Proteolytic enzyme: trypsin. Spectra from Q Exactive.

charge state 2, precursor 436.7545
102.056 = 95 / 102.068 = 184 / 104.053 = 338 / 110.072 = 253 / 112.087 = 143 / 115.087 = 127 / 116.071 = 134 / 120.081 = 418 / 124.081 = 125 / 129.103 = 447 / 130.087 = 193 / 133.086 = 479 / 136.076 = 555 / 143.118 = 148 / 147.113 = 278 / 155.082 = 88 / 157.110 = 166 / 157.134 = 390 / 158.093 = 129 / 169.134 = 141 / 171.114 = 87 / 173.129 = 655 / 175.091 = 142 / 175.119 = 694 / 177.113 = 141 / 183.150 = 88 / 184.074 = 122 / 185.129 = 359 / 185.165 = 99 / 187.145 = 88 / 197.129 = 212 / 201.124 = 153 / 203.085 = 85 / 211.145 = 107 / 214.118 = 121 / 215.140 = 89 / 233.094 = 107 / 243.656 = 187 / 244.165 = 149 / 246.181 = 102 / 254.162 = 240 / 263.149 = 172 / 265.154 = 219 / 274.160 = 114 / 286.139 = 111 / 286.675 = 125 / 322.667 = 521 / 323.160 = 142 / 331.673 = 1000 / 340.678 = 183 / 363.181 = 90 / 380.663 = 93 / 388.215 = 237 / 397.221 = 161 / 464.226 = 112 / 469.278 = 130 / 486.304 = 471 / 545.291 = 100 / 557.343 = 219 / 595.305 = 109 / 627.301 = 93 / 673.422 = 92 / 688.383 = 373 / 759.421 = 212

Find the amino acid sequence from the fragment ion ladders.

Precursor m/z 436.7545, charge 2+, neutral mass 871.494 Da.

Start at 19.018 (water plus a proton) and follow the y series from the C-terminus:
y1 175.119: +156.101 = R
y? 486.304: +311.185 = a gap, left open
y? 557.343: +71.039 = A
y? 688.383: +131.040 = M
y? 759.421: +71.038 = A
From the final y ion to the whole peptide (MH+): 113.08 = L/I

Putting the steps together: LAMA{311.185}R. This is not a full sequence. L = Leu or Ile.

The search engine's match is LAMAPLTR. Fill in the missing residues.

311.185: PLT, 311.185 by calculation
Calculated mass 871.495 Da; observed 871.494 Da.

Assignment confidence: 0.99
Explained peaks:
m/z 104.053: immonium M
m/z 112.087: immonium R-NH3
m/z 157.110: y1-H2O
m/z 157.134: a2
m/z 158.093: y1-NH3
m/z 175.119: y1
m/z 185.129: b2
m/z 243.656: y4 2+
m/z 469.278: y4-NH3
m/z 486.304: y4
m/z 557.343: y5
m/z 688.383: y6
m/z 759.421: y7